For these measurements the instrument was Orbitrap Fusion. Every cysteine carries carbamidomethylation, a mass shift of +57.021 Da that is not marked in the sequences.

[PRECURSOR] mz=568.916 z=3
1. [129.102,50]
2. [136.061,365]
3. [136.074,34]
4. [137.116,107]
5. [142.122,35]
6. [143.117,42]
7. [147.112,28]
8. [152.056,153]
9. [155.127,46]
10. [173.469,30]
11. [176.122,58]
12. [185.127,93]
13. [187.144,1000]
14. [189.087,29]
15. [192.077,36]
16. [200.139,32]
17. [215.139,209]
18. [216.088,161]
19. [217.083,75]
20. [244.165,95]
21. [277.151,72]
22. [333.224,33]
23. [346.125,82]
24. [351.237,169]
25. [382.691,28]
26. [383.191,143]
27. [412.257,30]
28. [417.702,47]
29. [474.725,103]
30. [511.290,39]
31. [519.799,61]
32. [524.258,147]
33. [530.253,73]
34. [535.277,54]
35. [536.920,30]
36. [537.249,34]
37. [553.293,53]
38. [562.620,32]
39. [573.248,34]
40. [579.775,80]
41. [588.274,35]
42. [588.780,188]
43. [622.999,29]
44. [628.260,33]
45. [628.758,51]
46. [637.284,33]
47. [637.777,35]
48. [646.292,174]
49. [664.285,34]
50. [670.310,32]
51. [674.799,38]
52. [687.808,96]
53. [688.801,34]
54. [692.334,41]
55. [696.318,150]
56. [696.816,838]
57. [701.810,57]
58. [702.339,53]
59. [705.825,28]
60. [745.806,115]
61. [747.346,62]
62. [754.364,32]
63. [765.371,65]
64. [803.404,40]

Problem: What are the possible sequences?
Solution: TLTDEVNS[+79.9663]PDSDR[+10.0083]R[+10.0083]
P(correct): 0.99

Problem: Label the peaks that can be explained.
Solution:
187.144	a2+
696.816	y12-H3PO4++
215.139	b2+
588.780	y10-H3PO4++
646.292	y11-H3PO4++
351.237	y2+
524.258	y9-H3PO4++
383.191	y6++
745.806	y12++
474.725	y8-H3PO4++
185.127	y1+
346.125	TDE internal
217.083	TD internal
277.151	y4++
765.371	y6+
176.122	y2++
535.277	y4-H2O+
553.293	y4+
628.758	y10-H2O++
417.702	y7-H3PO4++
573.248	y9++
333.224	y2-H2O+
189.087	TD-CO internal

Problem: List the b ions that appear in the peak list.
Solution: b2.

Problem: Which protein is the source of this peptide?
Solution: SWI/SNF complex subunit SMARCC2 (SMARCC2, Q8TAQ2), residues 276 to 289.

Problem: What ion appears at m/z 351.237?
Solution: Identity of m/z 351.237: y2+ - the last 2 residues (RR), charge 1+.

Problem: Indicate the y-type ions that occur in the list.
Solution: y1, y2, y4, y6, y9 and y12.